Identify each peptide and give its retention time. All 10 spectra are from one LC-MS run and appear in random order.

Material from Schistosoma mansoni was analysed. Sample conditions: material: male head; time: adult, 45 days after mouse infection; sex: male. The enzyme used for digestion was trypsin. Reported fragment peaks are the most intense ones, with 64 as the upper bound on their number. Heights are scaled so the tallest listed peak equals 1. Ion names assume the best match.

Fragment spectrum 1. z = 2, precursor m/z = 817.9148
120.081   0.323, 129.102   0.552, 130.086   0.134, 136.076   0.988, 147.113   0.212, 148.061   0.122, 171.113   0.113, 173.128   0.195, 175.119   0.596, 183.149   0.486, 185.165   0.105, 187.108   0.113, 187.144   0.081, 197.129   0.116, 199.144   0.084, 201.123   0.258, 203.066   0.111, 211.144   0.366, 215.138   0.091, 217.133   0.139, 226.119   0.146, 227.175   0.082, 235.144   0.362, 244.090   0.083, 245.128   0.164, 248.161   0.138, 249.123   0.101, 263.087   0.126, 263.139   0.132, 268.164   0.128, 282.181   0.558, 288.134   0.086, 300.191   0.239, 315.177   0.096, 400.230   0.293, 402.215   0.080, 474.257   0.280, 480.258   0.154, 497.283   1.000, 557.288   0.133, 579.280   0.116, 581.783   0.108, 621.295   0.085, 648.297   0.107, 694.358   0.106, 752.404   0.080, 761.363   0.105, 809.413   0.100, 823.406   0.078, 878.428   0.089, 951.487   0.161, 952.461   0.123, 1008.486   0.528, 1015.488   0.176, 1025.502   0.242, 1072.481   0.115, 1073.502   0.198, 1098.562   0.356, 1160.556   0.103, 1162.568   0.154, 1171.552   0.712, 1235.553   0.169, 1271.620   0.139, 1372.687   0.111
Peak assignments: 147.113: y1 +K; 248.161: y2 +T; 474.257: y4 +PE; 621.295: y5 +M(ox); 1015.488: y9; 1162.568: y10 +F; 581.783: y10++; 1372.687: y12 +PL; 263.139: b2 +YV; 129.102: y1-H2O; 130.086: y1-NH3; 951.487: y9-CH4SO; 1098.562: y10-CH4SO; 245.128: b2-H2O; 235.144: a2; 120.081: imm F; 136.076: imm Y
Candidate peptides:
1. YVPLFGTVHM(ox)PETK (confidence 0.99)
Likely co-fragmented peptide: VSLVYGQM(ox)NEPPGAR (2+), giving 175.119: y1; 187.108: b2; 300.191: b3; 400.230: y4; 497.283: y5; 1008.486: b9; 1072.481: y10; 1235.553: y11
RT (min): 83.4

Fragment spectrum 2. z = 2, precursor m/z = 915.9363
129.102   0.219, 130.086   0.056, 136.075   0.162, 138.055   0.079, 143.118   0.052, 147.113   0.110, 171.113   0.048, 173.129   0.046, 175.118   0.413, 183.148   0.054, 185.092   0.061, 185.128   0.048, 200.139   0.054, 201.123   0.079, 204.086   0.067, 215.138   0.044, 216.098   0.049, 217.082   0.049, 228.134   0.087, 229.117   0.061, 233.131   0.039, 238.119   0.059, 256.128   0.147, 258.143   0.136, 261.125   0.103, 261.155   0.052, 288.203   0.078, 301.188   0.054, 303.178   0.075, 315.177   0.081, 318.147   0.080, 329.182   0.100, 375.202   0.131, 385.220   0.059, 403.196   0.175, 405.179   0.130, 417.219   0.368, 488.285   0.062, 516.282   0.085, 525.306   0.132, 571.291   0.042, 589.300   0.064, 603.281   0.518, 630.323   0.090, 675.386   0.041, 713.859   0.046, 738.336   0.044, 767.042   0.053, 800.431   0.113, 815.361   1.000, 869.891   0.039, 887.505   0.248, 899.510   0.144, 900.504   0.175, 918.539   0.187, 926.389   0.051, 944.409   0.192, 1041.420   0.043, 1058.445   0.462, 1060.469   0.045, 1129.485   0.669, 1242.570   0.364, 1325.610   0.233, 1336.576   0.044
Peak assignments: 175.118: y1 +R; 303.178: y2 +Q; 417.219: y3 +N; 603.281: y5 +AD; 815.361: y7 +PD; 944.409: y8 +E; 1058.445: y9 +N; 1129.485: y10 +A; 1242.570: y11 +I; 185.128: b2 +LA; 329.182: b4 +SG; 589.300: b6 +LM(ox); 926.389: y8-H2O; 1041.420: y9-NH3; 1325.610: y12-CH4SO; 525.306: b6-CH4SO; 571.291: b6-H2O; 301.188: a4; 143.118: internal-GL-CO; 171.113: internal-GL; 216.098: internal-ASG; 233.131: internal-LM(ox)-CO; 258.143: internal-SGL; 261.125: internal-LM(ox); 318.147: internal-GLM(ox); 405.179: internal-SGLM(ox)
Candidate peptides:
1. LASGLM(ox)IANEPDADNQR (confidence 0.99)
RT (min): 73.0

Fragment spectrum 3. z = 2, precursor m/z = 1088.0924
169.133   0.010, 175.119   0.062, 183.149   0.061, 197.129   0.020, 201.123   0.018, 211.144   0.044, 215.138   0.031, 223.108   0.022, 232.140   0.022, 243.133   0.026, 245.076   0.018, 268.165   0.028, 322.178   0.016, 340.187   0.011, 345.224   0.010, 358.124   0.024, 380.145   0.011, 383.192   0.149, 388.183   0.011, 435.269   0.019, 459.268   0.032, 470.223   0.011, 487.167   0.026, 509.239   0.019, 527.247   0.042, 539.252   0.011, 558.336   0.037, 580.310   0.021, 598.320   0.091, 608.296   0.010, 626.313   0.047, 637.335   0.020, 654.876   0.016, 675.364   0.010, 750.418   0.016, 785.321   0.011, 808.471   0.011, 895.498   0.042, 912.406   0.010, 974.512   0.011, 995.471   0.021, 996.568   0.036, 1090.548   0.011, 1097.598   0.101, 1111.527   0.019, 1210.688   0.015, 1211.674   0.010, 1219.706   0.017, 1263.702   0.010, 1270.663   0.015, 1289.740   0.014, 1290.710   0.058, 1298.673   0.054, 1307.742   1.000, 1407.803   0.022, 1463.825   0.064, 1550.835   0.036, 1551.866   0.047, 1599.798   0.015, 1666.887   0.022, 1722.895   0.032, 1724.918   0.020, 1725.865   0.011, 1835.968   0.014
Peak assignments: 175.119: y1 +R; 232.140: y2 +G; 345.224: y3 +I; 459.268: y4 +N; 558.336: y5 +V; 808.471: y7 +HI; 895.498: y8 +S; 996.568: y9 +T; 1097.598: y10 +T; 1210.688: y11 +I; 1307.742: y12 +P; 1463.825: y14 +GV; 1550.835: y15 +S; 1722.895: y17 +GD; 1835.968: y18 +L; 243.133: b2 +EL; 340.187: b3 +P; 1289.740: y12-H2O; 1290.710: y12-NH3; 322.178: b3-H2O; 215.138: a2; 169.133: internal-VP-CO; 183.149: internal-LP-CO; 197.129: internal-VP; 211.144: internal-LP; 268.165: internal-PLG; 383.192: internal-PLGD; 470.223: internal-PLGDS; 527.247: internal-PLGDSG
Candidate peptides:
1. ELPLGDSGVPITTSHIVNIGR (confidence 0.99)
RT (min): 131.0

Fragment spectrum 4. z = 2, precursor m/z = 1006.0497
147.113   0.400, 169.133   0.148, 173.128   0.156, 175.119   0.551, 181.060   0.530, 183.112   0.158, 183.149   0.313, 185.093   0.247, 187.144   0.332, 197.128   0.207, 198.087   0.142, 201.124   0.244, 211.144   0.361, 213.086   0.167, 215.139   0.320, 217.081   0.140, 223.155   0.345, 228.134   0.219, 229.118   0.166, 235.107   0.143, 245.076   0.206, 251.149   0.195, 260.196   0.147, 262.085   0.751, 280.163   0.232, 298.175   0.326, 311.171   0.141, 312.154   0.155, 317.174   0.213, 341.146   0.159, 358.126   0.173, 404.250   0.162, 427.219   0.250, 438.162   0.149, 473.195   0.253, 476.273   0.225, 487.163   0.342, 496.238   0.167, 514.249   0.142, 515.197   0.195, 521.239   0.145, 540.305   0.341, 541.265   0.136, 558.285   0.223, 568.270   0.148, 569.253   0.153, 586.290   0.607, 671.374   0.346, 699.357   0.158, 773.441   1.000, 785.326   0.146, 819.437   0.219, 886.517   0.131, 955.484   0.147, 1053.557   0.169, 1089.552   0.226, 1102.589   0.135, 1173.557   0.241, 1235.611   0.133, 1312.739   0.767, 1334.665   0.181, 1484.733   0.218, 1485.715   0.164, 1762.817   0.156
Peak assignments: 147.113: y1 +K; 260.196: y2 +I; 476.273: y4 +SE; 773.441: y7 +PSI; 886.517: y8 +L; 1102.589: y10 +SE; 1312.739: y12 +PL; 211.144: b2 +LP; 298.175: b3 +S; 586.290: b6 +SSN; 699.357: b7 +I; 280.163: b3-H2O; 568.270: b6-H2O; 569.253: b6-NH3; 183.149: a2; 558.285: a6; 671.374: a7; 427.219: internal-PLSE; 473.195: internal-PSSSN; 514.249: internal-PSISE; 540.305: internal-PLSEL
Candidate peptides:
1. LPSSSNIPLSELPSISEIK (confidence 0.99)
RT (min): 153.1

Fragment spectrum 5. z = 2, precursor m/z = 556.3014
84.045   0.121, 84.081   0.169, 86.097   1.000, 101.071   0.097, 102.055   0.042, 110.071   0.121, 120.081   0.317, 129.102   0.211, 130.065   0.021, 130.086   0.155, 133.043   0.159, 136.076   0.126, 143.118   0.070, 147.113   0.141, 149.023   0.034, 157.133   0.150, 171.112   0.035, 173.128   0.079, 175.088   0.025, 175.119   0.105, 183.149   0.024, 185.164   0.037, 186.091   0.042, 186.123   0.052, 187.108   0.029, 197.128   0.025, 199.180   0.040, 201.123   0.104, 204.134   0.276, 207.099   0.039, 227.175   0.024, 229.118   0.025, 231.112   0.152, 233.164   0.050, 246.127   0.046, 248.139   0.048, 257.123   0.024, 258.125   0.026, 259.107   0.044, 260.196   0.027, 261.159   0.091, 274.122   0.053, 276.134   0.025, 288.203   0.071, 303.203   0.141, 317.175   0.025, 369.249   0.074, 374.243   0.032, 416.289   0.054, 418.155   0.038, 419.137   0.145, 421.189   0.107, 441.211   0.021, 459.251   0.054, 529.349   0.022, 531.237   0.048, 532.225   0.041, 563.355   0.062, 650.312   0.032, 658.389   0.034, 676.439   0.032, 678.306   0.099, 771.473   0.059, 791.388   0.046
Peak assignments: 147.113: y1 +K; 204.134: y2 +G; 303.203: y3 +V; 416.289: y4 +L; 563.355: y5 +F; 676.439: y6 +L; 276.134: b2 +QF; 129.102: y1-H2O; 130.086: y1-NH3; 186.123: y2-H2O; 187.108: y2-NH3; 258.125: b2-H2O; 259.107: b2-NH3; 418.155: b3-H2O; 419.137: b3-NH3; 531.237: b4-H2O; 532.225: b4-NH3; 678.306: b5-H2O; 791.388: b6-H2O; 101.071: a1; 248.139: a2; 233.164: internal-LF-CO; 246.127: internal-C(cam)L-CO; 261.159: internal-LF; 274.122: internal-C(cam)L; 374.243: internal-LFL; 421.189: internal-FC(cam)L; 84.045: imm Q-NH3; 84.081: imm K-NH3; 86.097: imm L/I; 120.081: imm F; 133.043: imm C(cam)
Candidate peptides:
1. QFC(cam)LFLVGK (confidence 0.99)
RT (min): 129.8

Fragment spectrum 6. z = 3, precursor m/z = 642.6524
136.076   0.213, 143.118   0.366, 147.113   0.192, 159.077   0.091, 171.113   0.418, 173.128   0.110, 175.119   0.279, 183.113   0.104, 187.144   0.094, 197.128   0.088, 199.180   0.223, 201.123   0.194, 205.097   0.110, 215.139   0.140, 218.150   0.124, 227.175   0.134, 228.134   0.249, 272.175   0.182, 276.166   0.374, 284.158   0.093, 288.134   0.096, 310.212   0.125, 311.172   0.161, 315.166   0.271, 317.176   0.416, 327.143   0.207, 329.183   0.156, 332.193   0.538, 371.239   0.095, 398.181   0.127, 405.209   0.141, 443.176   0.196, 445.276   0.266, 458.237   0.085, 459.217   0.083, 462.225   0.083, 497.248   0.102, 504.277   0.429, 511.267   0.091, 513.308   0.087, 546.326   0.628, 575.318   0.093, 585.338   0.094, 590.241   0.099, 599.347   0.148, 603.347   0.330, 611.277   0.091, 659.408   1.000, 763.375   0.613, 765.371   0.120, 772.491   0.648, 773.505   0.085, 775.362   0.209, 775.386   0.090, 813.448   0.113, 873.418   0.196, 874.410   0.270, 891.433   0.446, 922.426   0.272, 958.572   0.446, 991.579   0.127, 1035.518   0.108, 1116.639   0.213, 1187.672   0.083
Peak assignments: 175.119: y1 +R; 276.166: y2 +T; 405.209: y3 +E; 504.277: y4 +V; 603.347: y5 +V; 763.375: y6 +C(cam); 891.433: y7 +Q; 205.097: b2 +FG; 775.362: b7; 922.426: b8 +F; 1035.518: b9 +L; 585.338: y5-H2O; 873.418: y7-H2O; 874.410: y7-NH3; 443.176: internal-PTED; 590.241: internal-PTEDF
Candidate peptides:
1. FGKPTEDFLQC(cam)VVETR (confidence 0.99)
RT (min): 123.5

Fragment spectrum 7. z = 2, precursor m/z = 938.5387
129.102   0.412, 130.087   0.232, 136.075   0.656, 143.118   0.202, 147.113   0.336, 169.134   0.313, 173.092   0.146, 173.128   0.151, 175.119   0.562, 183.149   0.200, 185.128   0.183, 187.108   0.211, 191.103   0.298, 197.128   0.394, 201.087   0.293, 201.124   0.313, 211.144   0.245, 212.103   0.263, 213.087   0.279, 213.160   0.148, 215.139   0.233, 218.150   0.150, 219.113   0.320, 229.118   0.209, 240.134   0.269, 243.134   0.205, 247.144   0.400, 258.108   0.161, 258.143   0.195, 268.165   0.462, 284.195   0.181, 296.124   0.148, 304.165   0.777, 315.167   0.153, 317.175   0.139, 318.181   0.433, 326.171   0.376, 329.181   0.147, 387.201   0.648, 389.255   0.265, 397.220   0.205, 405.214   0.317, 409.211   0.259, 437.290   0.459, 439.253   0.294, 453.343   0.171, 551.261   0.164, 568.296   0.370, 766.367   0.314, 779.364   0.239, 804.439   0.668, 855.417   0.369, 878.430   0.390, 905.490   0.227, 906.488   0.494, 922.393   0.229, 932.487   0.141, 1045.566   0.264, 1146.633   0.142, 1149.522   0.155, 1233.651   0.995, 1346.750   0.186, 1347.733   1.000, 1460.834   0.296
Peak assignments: 175.119: y1 +R; 804.439: y7; 905.490: y8 +T; 1146.633: y10 +QI; 1233.651: y11 +S; 1346.750: y12 +L; 247.144: b2 +VF; 304.165: b3 +G; 1460.834: b14; 240.134: internal-GSL-H2O; 258.143: internal-GSL; 318.181: internal-FGI; 329.181: internal-LSQ; 405.214: internal-FGSL
Candidate peptides:
1. VFGIILSQITPFGSLQR (confidence 0.99)
RT (min): 195.0

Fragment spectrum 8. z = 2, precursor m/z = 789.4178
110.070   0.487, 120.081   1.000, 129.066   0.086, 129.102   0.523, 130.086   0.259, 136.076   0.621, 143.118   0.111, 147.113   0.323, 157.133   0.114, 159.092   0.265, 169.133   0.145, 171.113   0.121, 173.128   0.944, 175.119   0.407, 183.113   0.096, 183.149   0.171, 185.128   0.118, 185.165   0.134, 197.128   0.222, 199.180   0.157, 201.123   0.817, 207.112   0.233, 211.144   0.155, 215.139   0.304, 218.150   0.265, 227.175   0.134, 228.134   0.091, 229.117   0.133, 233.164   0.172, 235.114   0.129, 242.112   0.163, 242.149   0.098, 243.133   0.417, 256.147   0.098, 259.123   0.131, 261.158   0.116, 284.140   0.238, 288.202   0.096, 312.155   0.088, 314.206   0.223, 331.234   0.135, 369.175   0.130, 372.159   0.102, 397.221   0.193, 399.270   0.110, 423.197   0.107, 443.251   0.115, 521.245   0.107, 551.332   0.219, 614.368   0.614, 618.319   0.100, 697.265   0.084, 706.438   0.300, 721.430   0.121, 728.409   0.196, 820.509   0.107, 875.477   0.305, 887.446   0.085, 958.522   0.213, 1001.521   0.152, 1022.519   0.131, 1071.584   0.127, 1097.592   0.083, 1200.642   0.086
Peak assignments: 147.113: y1 +K; 218.150: y2 +A; 331.234: y3 +I; 614.368: y5 +PW; 728.409: y6 +N; 875.477: y7 +F; 1022.519: y8 +M(ox); 201.123: b2 +SI; 314.206: b3 +L; 443.251: b4 +E; 129.102: y1-H2O; 130.086: y1-NH3; 1200.642: y10-CH4SO; 183.113: b2-H2O; 173.128: a2; 397.221: internal-PWI; 120.081: imm F; 159.092: imm W
Candidate peptides:
1. SILEIM(ox)FNPWIAK (confidence 0.90)
RT (min): 170.4

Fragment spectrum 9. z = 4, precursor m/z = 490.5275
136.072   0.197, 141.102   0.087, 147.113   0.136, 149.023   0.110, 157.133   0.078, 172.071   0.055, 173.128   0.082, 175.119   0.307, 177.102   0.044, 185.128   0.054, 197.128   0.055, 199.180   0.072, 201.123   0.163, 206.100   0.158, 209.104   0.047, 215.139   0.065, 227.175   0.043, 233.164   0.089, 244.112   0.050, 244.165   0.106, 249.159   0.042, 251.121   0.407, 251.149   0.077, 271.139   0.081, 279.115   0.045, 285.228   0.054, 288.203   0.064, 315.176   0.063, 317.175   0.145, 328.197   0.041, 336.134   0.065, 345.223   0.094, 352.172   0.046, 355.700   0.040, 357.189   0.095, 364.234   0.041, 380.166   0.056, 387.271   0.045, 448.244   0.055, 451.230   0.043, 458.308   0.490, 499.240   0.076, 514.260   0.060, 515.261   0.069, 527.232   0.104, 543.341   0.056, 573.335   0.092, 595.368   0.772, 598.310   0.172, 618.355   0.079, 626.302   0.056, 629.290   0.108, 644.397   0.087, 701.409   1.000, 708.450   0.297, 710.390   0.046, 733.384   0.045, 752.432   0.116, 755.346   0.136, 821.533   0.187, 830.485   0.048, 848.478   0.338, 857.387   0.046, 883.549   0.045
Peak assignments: 175.119: y1 +R; 288.203: y2 +L; 387.271: y3 +V; 458.308: y4 +A; 595.368: y5 +H; 708.450: y6 +I; 821.533: y7 +L; 380.166: b4; 527.232: b5 +F; 626.302: b6 +V; 755.346: b7 +E; 352.172: a4; 499.240: a5; 598.310: a6; 271.139: internal-NGV; 364.234: internal-LIH
Candidate peptides:
1. GGQHFVELNGVLIHAVLR (confidence 0.99)
RT (min): 132.8

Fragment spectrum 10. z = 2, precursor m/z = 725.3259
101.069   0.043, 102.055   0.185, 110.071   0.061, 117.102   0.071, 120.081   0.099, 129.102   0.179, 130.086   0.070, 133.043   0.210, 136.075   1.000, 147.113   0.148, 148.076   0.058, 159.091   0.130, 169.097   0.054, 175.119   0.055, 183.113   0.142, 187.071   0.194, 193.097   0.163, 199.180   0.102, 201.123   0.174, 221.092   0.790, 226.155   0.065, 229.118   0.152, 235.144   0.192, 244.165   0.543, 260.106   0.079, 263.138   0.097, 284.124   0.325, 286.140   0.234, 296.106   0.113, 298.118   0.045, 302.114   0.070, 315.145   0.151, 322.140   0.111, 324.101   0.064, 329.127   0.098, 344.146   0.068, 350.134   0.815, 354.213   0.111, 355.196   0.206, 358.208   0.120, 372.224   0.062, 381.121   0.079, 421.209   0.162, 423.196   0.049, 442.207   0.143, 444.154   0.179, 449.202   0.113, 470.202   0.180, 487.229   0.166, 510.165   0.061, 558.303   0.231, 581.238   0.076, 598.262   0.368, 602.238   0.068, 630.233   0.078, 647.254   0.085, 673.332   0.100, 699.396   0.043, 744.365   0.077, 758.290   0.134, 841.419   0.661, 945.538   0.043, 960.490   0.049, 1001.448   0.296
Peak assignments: 147.113: y1 +K; 244.165: y2 +P; 372.224: y3 +Q; 558.303: y4 +W; 673.332: y5 +D; 744.365: y6 +A; 841.419: y7 +P; 421.209: y7++; 1001.448: y8 +C(cam); 221.092: b2 +YG; 350.134: b3 +E; 449.202: b4 +V; 129.102: y1-H2O; 130.086: y1-NH3; 226.155: y2-H2O; 354.213: y3-H2O; 355.196: y3-NH3; 193.097: a2; 322.140: a3; 169.097: internal-PA; 187.071: internal-GE; 201.123: internal-EV-CO; 229.118: internal-EV; 260.106: internal-VC(cam); 284.124: internal-PAD; 286.140: internal-GEV; 302.114: internal-DW; 315.145: internal-WQ; 329.127: internal-C(cam)PA; 444.154: internal-C(cam)PAD; 470.202: internal-PADW; 598.262: internal-PADWQ; 102.055: imm E; 133.043: imm C(cam); 136.075: imm Y; 159.091: imm W
Candidate peptides:
1. YGEVC(cam)PADWQPK (confidence 0.99)
RT (min): 84.9